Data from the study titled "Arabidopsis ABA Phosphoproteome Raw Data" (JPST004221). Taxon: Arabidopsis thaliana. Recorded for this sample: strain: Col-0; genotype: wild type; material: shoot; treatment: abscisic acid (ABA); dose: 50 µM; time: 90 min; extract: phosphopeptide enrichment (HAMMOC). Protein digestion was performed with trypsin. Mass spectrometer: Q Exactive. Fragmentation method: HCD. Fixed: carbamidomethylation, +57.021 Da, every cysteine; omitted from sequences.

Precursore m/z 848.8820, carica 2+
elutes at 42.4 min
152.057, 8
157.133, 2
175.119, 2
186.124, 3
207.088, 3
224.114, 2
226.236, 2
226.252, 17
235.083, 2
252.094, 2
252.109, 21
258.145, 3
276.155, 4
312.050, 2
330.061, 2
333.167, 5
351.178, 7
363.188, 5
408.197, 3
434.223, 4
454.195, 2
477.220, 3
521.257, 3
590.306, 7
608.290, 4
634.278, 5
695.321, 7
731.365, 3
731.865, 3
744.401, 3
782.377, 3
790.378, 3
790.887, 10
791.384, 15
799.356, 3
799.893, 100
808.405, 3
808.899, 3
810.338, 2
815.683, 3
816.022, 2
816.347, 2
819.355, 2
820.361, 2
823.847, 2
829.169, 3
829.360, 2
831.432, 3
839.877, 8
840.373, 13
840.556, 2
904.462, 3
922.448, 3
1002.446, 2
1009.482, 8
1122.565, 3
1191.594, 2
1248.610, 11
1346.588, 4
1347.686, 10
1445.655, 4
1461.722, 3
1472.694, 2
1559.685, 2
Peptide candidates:
1. HNVGS[+79.9663]ISNISSSASEK | high
PTMs: phosphorylation on S5 | Calculated monoisotopic mass: 1695.7465 Da | Share of listed intensity explained: 73% | Precursor neutral mass: 1695.749 Da
Peak labels:
152.057, 8 [?]
157.133, 2 [?]
175.119, 2 [?]
186.124, 3 [?]
207.088, 3 [?]
224.114, 2 [a2]
226.236, 2 [?]
226.252, 17 [?]
235.083, 2 [b2-NH3]
252.094, 2 [?]
252.109, 21 [b2]
258.145, 3 [y2-H2O]
276.155, 4 [y2]
312.050, 2 [?]
330.061, 2 [?]
333.167, 5 [b3-H2O]
351.178, 7 [b3]
363.188, 5 [y3]
408.197, 3 [b4]
434.223, 4 [y4]
454.195, 2 [?]
477.220, 3 [b5-H3PO4]
521.257, 3 [y5]
590.306, 7 [b6-H3PO4]
608.290, 4 [y6]
634.278, 5 [?]
695.321, 7 [y7]
731.365, 3 [y15-H3PO4 2+]
731.865, 3 [y15-H3PO4 2+ 13C]
744.401, 3 [?]
782.377, 3 [?]
790.378, 3 [?]
790.887, 10 [?]
791.384, 15 [b8-H3PO4]
799.356, 3 [?]
799.893, 100 [parent-H3PO4 2+]
808.405, 3 [y8]
808.899, 3 [?]
810.338, 2 [?]
815.683, 3 [?]
816.022, 2 [?]
816.347, 2 [?]
819.355, 2 [?]
820.361, 2 [?]
823.847, 2 [?]
829.169, 3 [?]
829.360, 2 [?]
831.432, 3 [?]
839.877, 8 [parent-H2O 2+]
840.373, 13 [parent-NH3 2+]
840.556, 2 [?]
904.462, 3 [b9-H3PO4]
922.448, 3 [y9]
1002.446, 2 [b9]
1009.482, 8 [y10]
1122.565, 3 [y11]
1191.594, 2 [y12-H3PO4]
1248.610, 11 [y13-H3PO4]
1346.588, 4 [y13]
1347.686, 10 [y14-H3PO4]
1445.655, 4 [y14]
1461.722, 3 [y15-H3PO4]
1472.694, 2 [?]
1559.685, 2 [y15]